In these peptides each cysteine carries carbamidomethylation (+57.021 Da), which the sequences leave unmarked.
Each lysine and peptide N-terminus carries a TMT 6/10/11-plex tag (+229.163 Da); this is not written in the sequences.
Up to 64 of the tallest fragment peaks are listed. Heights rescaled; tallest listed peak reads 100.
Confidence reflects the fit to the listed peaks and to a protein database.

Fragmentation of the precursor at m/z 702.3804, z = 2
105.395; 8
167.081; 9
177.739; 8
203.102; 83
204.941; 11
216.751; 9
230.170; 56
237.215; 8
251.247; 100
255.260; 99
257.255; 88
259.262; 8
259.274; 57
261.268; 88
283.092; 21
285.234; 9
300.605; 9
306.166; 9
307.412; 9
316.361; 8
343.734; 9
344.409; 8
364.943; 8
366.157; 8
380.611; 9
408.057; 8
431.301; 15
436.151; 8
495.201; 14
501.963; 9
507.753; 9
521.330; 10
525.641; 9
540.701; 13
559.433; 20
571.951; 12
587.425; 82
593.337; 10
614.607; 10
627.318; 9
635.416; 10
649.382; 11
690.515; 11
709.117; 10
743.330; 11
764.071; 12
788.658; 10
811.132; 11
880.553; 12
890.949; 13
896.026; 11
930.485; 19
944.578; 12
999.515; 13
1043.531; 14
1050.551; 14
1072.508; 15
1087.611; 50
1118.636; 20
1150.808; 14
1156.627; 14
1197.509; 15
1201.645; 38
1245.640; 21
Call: KPNSSDNPS
Confidence in the match: 0.85
Lower-ranked matches: anything else, probability 0.15
Modifications: only the fixed ones; Molecular formula: C53[13C]8H100N14[15N]2O21; Monoisotopic mass: 1402.7458 Da; Mass error: +0.3 ppm; Explained intensity: 24%; Bonds covered: 3 of 8; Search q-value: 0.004
Peak labels: y2 at 203.102 | b1 at 587.425 | b6 at 1087.611 | b7 at 1201.645 | a1 at 559.433 | cleaved tag at 230.170

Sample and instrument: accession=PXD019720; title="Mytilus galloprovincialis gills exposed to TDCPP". Sample from Mytilus galloprovincialis. Digest: trypsin. The instrument used was LTQ Orbitrap Elite.